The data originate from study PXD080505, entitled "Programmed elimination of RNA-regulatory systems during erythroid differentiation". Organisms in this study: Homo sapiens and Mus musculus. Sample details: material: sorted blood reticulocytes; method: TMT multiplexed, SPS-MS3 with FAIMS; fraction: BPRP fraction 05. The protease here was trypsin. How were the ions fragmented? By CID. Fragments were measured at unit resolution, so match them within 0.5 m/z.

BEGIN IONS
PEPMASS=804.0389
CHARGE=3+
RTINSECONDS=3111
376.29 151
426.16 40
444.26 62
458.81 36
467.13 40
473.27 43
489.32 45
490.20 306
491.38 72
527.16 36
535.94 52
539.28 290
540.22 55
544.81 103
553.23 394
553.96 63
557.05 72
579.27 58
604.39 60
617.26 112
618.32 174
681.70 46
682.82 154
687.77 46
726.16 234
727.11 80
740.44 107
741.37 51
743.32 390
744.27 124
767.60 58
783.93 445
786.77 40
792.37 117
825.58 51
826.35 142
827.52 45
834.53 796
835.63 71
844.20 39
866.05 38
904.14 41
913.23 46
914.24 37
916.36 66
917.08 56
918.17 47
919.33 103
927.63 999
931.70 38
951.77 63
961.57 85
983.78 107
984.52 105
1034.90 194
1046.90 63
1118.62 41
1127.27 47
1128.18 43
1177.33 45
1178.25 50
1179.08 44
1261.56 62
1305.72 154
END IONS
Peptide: DNLTLWTSDMQGDGEEQNK(+229.16) - 99%
PTMs: a TMT 6/10/11-plex tag on K19 | Theoretical neutral mass: 2409.0957 Da | Cleavages seen: 12 of 18
Identified fragments:
| m/z | ion |
|---|---|
| 376.29 | y1+ |
| 426.16 | b4-H2O+ |
| 444.26 | b4+ |
| 473.27 | y2-NH3+ |
| 490.20 | y2+ |
| 491.38 | y2+ 13C |
| 539.28 | b5-H2O+ |
| 553.23 | y8++ |
| 617.26 | y9++ |
| 618.32 | y3+ |
| 682.82 | y10++ |
| 726.16 | b6-NH3+ |
| 727.11 | b6-NH3+ 13C |
| 740.44 | y11++ |
| 743.32 | b6+ |
| 744.27 | b6+ 13C |
| 783.93 | y12++ |
| 826.35 | b7-H2O+ |
| 827.52 | b7-H2O+ 13C |
| 834.53 | y13++ |
| 916.36 | y6-NH3+ |
| 927.63 | y14++ |
| 983.78 | y15++ |
| 1034.90 | y16++ |
| 1177.33 | b10+ |
| 1305.72 | b11+ |